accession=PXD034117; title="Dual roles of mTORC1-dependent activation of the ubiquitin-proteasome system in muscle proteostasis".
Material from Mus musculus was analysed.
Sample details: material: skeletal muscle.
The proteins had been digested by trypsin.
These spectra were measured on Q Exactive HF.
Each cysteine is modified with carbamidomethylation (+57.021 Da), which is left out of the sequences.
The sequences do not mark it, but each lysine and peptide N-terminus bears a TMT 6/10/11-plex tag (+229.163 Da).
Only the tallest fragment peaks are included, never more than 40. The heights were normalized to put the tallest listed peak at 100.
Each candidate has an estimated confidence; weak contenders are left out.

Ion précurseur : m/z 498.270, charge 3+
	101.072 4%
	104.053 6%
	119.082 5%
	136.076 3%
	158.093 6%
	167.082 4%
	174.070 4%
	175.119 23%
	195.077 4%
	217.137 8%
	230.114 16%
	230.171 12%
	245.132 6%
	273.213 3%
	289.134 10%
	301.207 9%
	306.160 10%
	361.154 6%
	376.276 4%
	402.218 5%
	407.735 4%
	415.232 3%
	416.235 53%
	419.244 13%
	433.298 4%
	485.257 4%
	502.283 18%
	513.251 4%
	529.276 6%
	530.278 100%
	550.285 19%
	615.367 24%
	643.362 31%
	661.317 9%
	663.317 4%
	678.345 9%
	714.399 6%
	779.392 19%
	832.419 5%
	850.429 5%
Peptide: ADNLATQMLMR
Confidence in the match: 90%
Runners-up: none
Modified residues: only the fixed ones; Formula: C59[13C]4H110N17[15N]O19S2; Calculated monoisotopic mass: 1491.7741 Da; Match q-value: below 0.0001; Observed mass: 1491.788 Da; Order not shown by the fragments: none
Labelled peaks:
  101.072 immonium Q
  104.053 immonium M
  158.093 y1-NH3
  175.119 y1
  217.137 internal ML-CO
  230.114 internal TQ
  230.171 cleaved tag
  245.132 internal ML
  273.213 a1
  289.134 y2-NH3
  301.207 b1
  306.160 y2
  361.154 internal TQM
  402.218 y3-NH3
  416.235 b2
  419.244 y3
  502.283 a3
  513.251 b3-NH3
  530.278 b3
  550.285 y4
  615.367 a4
  643.362 b4
  661.317 y5-NH3
  678.345 y5
  714.399 b5
  779.392 y6
  832.419 y7-H2O
  850.429 y7